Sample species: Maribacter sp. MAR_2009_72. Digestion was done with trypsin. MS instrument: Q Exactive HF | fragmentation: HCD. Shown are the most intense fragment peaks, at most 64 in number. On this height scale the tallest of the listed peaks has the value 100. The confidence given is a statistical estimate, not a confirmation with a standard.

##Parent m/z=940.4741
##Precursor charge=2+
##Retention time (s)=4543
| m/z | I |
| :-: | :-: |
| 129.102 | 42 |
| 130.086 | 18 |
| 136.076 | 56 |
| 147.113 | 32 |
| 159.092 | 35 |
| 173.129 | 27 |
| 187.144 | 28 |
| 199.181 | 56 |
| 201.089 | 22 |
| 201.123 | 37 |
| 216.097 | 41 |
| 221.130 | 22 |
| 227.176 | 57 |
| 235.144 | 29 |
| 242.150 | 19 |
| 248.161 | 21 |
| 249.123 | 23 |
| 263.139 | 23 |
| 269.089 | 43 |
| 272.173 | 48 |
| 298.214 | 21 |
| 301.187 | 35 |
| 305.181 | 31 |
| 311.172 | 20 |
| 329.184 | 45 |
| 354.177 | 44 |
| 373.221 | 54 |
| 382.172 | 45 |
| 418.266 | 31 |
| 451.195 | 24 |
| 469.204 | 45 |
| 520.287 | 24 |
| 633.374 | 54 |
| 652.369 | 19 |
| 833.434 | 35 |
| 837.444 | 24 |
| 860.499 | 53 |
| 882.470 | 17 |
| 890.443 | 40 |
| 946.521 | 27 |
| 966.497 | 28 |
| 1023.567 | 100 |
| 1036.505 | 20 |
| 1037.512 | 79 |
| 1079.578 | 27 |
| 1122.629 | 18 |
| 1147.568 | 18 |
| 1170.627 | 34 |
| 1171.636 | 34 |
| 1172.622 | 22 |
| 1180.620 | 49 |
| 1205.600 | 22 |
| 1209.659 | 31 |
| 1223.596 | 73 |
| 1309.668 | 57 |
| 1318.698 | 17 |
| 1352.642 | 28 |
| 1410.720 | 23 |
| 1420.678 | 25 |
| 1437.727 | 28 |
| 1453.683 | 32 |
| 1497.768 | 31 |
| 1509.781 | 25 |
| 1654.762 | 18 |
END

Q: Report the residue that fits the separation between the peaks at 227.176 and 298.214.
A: Spacing 71.038 -> alanine (A), residue mass 71.037.

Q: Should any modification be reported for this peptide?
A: No, none to report.

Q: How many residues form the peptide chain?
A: 16 residues.

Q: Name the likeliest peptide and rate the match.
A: LLAETEWFDDEIIGTK [98%]

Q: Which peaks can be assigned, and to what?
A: 129.10 = y1-H2O | 130.09 = y1-NH3 | 147.11 = y1 | 159.09 = immonium W | 199.18 = a2 | 227.18 = b2 | 248.16 = y2 | 298.21 = b3 | 305.18 = y3 | 418.27 = y4 | 890.44 = y8 | 1037.51 = y9 | 1223.60 = y10 | 1352.64 = y11 | 1453.68 = y12

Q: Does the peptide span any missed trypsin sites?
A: None were missed.